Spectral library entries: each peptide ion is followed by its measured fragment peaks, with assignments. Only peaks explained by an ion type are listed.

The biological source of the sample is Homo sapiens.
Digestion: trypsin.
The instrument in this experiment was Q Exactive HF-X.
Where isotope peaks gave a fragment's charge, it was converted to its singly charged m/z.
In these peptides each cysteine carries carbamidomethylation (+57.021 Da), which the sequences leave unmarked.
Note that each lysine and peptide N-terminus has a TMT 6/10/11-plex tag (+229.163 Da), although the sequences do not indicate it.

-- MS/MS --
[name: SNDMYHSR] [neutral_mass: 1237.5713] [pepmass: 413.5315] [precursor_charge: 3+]
104.053 [12] (Imm-M)
110.071 [100] (Imm-H)
112.087 [7] (Imm-R-NH3)
136.076 [62] (Imm-Y)
157.109 [3] (y1-H2O)
158.092 [10] (y1-NH3)
175.119 [56] (y1)
191.103 [6] (y3-H2O 2+)
200.109 [14] (y3 2+)
230.170 [58] (cleaved tag)
245.125 [2] (y2-NH3)
262.151 [16] (y2)
317.203 [6] (b1)
381.199 [8] (y3-H2O)
382.184 [4] (y3-NH3)
399.210 [31] (y3)
431.245 [10] (b2)
545.246 [2] (y4-NH3)
546.272 [55] (b3)
562.274 [10] (y4)
677.313 [5] (b4)
Reliability: confident, 99%

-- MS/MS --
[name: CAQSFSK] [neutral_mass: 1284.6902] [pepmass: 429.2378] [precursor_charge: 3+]
101.071 [16] (Imm-Q)
120.081 [89] (Imm-F)
230.170 [83] (cleaved tag)
362.206 [10] (a1)
376.276 [59] (y1)
390.201 [57] (b1)
433.243 [14] (a2)
461.238 [39] (b2)
463.308 [100] (y2)
561.302 [11] (a3)
589.297 [32] (b3)
592.366 [3] (y3-H2O)
610.376 [15] (y3)
648.334 [5] (a4)
658.319 [12] (b4-H2O)
659.303 [5] (b4-NH3)
676.329 [16] (b4)
679.398 [2] (y4-H2O)
697.408 [10] (y4)
Reliability: confident, 99%